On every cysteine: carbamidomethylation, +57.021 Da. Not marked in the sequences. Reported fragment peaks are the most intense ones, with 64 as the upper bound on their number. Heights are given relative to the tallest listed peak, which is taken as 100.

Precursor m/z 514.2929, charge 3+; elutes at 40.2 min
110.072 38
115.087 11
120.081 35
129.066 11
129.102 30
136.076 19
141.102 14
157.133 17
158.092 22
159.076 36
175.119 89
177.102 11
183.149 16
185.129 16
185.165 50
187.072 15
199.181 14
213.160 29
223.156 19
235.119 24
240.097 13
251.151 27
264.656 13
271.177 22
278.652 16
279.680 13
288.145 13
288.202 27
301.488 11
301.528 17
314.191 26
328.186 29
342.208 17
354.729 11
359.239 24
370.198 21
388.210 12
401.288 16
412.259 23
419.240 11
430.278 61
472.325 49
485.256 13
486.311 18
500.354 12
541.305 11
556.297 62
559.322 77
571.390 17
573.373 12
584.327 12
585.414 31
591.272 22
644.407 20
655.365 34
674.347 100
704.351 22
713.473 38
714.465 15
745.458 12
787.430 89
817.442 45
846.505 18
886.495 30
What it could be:
1. APHLHVVLDEAALR [0.99]
PTMs: none | Monoisotopic mass: 1539.8522 Da | Explained intensity: 58% | Bond coverage: 10 of 13 | Order not fixed by the main ion series: A1-L4
Peaks accounted for:
175.119: y1
288.202: y2
359.239: y3
430.278: y4
559.322: y5
674.347: y6
787.430: y7
886.495: y8
419.240: b4
556.297: b5
278.652: b5^2
655.365: b6
328.186: b6^2
158.092: y1-NH3
271.177: y2-NH3
342.208: y3-NH3
541.305: y5-H2O
288.145: b3-H2O
141.102: a2
157.133: internal AL-CO
185.129: internal AL
185.165: internal VL-CO
213.160: internal VL
223.156: internal HL-CO
235.119: internal PH
251.151: internal HL
388.210: internal HLH
584.327: internal PHLHV
110.072: H immonium

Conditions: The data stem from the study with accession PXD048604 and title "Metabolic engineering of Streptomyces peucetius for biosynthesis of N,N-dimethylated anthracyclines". Taxon: Streptomyces peucetius subsp. caesius. Proteolysis was carried out with trypsin. Spectra from Q Exactive HF, fragmentation method HCD.